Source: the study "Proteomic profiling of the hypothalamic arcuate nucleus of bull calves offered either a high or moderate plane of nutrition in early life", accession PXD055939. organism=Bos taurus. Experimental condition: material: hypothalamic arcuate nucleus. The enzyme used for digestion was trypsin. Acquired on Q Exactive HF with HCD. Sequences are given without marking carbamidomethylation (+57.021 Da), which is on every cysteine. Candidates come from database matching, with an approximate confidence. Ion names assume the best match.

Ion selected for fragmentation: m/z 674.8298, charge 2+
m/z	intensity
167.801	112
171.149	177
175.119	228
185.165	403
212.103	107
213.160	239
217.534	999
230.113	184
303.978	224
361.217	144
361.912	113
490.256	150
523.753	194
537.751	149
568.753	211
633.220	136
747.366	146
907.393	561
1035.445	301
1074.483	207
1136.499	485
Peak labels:
- y1 +R, 175.119
- y3 +VS, 361.217
- y4 +E, 490.256
- y6 +QE, 747.366
- y7 +C, 907.393
- y8 +Q, 1035.445
- y9 +T, 1136.499
- y9 2+, 568.753
- b2 +VL, 213.160
- a2, 185.165
- int TQ-H2O, 212.103
- int TQ, 230.113
Proposed sequence: VLTQCQEEVSR (99%)
PTMs: only the fixed ones
Formula: C54H93N17O21S
Calculated mass: 1347.6453 Da
Mass error: -0.2 ppm
Matched intensity: 58%
Backbone bonds with an ion: 7 of 10